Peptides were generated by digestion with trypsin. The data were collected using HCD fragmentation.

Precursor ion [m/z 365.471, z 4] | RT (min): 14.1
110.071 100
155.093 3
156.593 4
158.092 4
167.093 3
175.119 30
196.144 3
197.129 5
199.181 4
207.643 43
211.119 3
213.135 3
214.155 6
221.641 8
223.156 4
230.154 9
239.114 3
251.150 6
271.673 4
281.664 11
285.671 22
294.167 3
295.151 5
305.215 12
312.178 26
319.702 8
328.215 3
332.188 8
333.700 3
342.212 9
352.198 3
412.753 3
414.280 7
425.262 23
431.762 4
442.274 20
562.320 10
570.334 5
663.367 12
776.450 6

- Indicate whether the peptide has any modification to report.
  Yes - a TMTpro tag on the N-terminus.

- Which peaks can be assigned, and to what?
  175.119	y1 +R
312.178	y2 +H
156.593	y2^2+
425.262	y3 +L
213.135	y3^2+
562.320	y4 +H
281.664	y4^2+
663.367	y5 +T
332.188	y5^2+
776.450	y6 +L
442.274	b1 +[TMTpro]-H
221.641	b1^2+
570.334	b2 +Q
285.671	b2^2+
342.212	b3^2+ +L
158.092	y1-17
294.167	y2-18
295.151	y2-17
333.700	b3-17^2+
414.280	a1
211.119	internal TH-28
223.156	internal HL-28
239.114	internal TH
251.150	internal HL
352.198	internal LTH
110.071	immonium H
305.215	cleaved tag

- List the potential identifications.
  [TMTpro]-HQLLTHLHR [99%]

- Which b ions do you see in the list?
  b1, b2 and b3.

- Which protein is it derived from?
  Separin (ESPL1, Q14674), residues 1630 to 1638.

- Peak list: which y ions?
  y1, y2, y3, y4, y5 and y6.